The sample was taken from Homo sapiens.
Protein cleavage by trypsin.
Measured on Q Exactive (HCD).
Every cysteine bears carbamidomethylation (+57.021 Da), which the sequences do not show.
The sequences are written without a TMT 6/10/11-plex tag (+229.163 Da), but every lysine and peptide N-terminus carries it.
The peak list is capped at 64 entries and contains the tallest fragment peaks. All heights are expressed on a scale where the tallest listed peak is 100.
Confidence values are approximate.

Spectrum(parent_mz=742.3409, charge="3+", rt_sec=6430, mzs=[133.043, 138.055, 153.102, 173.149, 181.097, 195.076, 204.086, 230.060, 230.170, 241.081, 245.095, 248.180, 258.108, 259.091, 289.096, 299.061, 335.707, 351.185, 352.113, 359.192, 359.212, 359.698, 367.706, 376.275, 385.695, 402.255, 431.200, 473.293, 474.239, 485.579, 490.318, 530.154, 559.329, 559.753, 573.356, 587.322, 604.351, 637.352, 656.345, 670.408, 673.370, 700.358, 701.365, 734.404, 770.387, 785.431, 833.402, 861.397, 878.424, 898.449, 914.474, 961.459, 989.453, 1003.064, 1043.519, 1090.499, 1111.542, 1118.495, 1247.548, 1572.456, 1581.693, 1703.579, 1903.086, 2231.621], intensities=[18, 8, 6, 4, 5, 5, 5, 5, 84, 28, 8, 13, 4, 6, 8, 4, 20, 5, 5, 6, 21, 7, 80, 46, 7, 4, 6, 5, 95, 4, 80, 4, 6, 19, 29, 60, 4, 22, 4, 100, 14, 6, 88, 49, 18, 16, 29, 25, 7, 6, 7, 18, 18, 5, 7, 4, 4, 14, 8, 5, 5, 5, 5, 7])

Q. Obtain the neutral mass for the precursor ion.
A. Neutral mass = 3 × (m/z − 1.00728) = 2224.001 Da.

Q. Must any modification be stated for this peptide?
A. Yes. Modification list: oxidation on M12.

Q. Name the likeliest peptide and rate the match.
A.
  EDLNCQEEEDPM(+15.99)NK 0.99

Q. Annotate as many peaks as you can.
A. 133.04 is imm(C(cam)); 230.17 is whole tag; 241.08 is internal-EE-H2O; 245.10 is internal-PM(+15.99); 258.11 is internal-QE; 259.09 is internal-EE; 289.10 is internal-CQ; 335.71 is y(4)-CH4SO 2+; 359.19 is y(4)-NH3 2+; 359.21 is b(1); 367.71 is y(4) 2+; 376.28 is y(1); 473.29 is y(2)-NH3; 474.24 is b(2); 490.32 is y(2); 559.33 is a(3); 573.36 is y(3)-CH4SO; 587.32 is b(3); 637.35 is y(3); 670.41 is y(4)-CH4SO; 673.37 is a(4); 701.37 is b(4); 734.40 is y(4); 785.43 is y(5)-CH4SO; 833.40 is a(5); 861.40 is b(5); 914.47 is y(6)-CH4SO; 961.46 is a(6); 989.45 is b(6); 1043.52 is y(7)-CH4SO; 1090.50 is y(7)-NH3; 1118.50 is b(7); 1247.55 is b(8)

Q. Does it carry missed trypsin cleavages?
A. No, none.

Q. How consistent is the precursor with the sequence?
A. Compared with the calculated m/z (742.3416), the error amounts to -0.9 ppm.

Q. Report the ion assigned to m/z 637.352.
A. The ion observed at m/z 637.352 is y(3). It represents the last 3 residues (MNK), charge 1+.